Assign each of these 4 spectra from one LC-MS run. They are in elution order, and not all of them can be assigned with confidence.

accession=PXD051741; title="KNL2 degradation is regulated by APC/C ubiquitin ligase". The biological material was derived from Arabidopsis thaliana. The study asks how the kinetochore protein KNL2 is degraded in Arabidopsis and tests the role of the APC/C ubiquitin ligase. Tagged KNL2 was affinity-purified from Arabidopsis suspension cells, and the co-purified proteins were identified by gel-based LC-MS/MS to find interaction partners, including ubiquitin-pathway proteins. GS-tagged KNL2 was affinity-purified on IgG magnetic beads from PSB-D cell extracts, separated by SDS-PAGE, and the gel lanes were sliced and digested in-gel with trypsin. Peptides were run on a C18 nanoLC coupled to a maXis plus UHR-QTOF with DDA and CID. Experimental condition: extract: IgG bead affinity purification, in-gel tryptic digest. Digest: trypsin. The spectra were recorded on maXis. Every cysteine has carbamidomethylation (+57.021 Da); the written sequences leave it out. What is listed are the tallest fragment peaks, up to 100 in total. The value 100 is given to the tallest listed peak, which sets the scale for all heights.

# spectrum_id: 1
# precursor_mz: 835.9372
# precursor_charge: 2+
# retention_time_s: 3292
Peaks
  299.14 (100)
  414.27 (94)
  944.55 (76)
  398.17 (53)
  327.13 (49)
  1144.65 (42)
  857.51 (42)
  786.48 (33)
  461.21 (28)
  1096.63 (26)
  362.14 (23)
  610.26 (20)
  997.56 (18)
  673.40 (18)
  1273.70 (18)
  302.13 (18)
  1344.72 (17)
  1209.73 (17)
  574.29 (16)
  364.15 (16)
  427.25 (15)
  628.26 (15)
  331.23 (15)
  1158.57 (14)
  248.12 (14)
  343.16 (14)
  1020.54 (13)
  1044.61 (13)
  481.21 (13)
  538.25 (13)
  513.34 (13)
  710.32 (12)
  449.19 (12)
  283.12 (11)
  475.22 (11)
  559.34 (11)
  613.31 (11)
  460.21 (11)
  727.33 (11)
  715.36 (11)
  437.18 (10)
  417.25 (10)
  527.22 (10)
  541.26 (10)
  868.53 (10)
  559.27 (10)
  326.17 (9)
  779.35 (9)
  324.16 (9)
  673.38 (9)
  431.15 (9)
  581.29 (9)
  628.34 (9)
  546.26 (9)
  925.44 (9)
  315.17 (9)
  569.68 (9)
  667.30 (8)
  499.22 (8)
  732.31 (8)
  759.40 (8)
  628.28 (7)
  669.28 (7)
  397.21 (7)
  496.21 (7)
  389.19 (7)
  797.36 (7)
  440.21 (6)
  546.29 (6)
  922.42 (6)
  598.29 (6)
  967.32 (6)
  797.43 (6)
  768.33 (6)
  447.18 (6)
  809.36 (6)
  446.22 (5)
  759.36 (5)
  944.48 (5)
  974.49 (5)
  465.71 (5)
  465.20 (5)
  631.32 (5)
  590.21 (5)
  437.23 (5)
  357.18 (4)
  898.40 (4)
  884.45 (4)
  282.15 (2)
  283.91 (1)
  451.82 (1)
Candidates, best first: {"YYAETVSALNEVLAK": "secure, 99%"}
Molecular formula: C76H119N17O25
Order not shown by the fragments: E11-V12, L13-K15
Explained peaks: a2 (299.14); y9 (944.55); b3 (398.17); b2 (327.13); y11 (1144.65); y8 (857.51); y7 (786.48); b5-H2O (610.26); y6 (673.40); y12 (1273.70); y13 (1344.72); int. YAE (364.15); b5 (628.26); y3 (331.23); int. NEV (343.16); y5 (559.34); b6 (727.33); b4 (527.22); y12-H2O++ (628.34); int. YAET (465.20); int. LNE (357.18)

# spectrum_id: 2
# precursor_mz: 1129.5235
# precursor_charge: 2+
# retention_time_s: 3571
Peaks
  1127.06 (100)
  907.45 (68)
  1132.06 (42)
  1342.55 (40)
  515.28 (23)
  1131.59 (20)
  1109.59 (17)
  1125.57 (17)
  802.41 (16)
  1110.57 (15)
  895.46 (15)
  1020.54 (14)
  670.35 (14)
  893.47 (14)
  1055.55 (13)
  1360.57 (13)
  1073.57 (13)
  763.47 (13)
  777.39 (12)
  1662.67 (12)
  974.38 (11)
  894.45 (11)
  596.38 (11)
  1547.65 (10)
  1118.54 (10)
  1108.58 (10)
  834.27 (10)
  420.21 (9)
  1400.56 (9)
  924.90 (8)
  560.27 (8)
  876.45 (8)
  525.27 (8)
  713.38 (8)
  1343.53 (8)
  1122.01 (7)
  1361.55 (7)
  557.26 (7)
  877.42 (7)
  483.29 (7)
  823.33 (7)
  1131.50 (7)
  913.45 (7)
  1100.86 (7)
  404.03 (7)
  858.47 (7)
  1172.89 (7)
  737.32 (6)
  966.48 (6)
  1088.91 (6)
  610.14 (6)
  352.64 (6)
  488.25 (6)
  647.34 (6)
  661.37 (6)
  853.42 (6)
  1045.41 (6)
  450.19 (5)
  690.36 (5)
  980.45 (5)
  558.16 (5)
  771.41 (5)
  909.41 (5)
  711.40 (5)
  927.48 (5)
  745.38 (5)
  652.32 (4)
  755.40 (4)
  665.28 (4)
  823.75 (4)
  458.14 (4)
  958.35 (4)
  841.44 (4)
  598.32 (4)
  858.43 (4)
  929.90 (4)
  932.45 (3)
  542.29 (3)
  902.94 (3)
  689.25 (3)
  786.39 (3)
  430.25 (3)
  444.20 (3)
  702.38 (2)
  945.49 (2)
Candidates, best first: {"ALLNALDFSQTNFENEM[Oxidation]ER": "probable, 90%"}
Molecular formula: C96H148N26O35S
Order not shown by the fragments: A1-A5, T11-F13, E14-R19
Explained peaks: b10-H2O (1055.55); b10 (1073.57); y13 (1662.67); b6 (596.38); y12 (1547.65); y11 (1400.56); b5 (483.29); y6 (823.33); b8 (858.47); b7 (711.40); b9-H2O (927.48); b8-NH3 (841.44); b9 (945.49)

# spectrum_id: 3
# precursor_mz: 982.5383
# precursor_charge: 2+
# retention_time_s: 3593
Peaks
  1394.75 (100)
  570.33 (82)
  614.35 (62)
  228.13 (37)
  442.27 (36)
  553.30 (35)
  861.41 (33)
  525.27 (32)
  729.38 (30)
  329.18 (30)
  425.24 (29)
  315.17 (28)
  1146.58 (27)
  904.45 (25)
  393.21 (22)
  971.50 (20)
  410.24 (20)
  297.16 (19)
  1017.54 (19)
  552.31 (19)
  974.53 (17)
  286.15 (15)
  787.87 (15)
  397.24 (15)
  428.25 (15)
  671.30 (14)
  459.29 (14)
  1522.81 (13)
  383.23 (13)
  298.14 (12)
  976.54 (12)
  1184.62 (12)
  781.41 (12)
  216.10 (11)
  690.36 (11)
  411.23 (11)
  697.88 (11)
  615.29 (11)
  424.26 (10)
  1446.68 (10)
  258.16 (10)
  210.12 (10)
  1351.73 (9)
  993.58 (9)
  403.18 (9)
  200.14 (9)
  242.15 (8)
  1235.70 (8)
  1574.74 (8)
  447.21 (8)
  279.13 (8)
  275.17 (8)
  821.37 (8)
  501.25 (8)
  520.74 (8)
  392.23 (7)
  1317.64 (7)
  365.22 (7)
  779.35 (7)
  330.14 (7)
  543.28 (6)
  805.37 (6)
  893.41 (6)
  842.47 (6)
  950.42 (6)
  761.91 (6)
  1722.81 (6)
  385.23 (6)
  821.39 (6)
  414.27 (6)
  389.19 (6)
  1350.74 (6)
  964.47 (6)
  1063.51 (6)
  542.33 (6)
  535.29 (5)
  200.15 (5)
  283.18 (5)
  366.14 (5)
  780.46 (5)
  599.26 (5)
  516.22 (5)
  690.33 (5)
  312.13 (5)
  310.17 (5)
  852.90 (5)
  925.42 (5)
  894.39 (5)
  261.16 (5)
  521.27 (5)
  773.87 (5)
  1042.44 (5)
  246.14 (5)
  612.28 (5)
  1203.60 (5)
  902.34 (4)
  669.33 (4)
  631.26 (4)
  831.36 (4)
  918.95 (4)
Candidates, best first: unidentified

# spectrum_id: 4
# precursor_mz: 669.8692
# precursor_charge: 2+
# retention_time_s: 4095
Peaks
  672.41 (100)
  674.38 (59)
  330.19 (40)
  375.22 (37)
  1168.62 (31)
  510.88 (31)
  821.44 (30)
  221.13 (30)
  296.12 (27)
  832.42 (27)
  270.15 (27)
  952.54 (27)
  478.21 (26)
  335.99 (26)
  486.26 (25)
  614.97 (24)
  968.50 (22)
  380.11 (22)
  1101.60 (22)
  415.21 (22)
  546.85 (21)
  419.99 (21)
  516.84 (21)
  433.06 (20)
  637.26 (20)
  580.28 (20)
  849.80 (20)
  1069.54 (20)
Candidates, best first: {"AVVTFFDAILDK": "secure, 99%"}
Molecular formula: C64H99N13O18
Order not shown by the fragments: A1-V2, D7-I9, L10-K12
Explained peaks: y6 (674.38); y3 (375.22); y10 (1168.62); y7 (821.44); y8 (968.50); y9 (1069.54)